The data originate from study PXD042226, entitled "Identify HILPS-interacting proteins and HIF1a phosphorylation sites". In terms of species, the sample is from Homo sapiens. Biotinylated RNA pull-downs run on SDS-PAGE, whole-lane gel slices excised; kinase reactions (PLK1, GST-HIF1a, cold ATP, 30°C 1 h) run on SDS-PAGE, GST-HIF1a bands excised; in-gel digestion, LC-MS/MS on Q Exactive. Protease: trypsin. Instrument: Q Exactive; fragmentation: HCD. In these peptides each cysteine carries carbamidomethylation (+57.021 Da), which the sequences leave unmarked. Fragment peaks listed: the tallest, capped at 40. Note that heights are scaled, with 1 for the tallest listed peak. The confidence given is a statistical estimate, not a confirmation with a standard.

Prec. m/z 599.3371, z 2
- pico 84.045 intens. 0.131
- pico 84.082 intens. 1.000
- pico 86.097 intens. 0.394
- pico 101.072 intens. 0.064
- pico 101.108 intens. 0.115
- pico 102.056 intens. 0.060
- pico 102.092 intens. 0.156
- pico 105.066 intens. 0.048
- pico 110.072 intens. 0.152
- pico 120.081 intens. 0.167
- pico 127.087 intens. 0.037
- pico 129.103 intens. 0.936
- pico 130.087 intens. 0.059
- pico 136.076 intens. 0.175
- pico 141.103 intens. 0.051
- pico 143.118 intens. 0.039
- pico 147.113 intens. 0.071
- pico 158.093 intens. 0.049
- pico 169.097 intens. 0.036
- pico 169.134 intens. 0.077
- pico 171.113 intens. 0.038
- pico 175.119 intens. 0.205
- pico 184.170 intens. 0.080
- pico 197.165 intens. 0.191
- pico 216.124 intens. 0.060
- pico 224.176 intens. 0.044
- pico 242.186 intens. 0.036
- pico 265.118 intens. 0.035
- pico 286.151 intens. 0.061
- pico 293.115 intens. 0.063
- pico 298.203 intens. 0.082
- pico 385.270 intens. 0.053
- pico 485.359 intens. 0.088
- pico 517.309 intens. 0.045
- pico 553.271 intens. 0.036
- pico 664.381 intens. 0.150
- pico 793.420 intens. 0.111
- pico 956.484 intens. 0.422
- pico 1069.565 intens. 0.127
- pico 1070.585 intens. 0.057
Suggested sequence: KIYEFTLQR [99%]
Modified residues: none
Theoretical neutral mass: 1196.6554 Da
Error: +3.6 ppm
Backbone bonds with an ion: 6 of 8
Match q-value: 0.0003
Protein match: Unconventional myosin-Ib (MYO1B, O43795)
Observed mass: 1196.660 Da
Order not shown by the fragments: T6-Q8
Interpreted peaks:
imm. K-17	84.082
y7	956.484
imm. L/I	86.097
y1	175.119
imm. Y	136.076
imm. F	120.081
y5	664.381
imm. E-18	84.045
y8	1069.565
a1	101.108
y6	793.420
imm. Q	101.072
y2-17	286.151
imm. E	102.056
y1-17	158.093
y4	517.309
b2-18	224.176
b2	242.186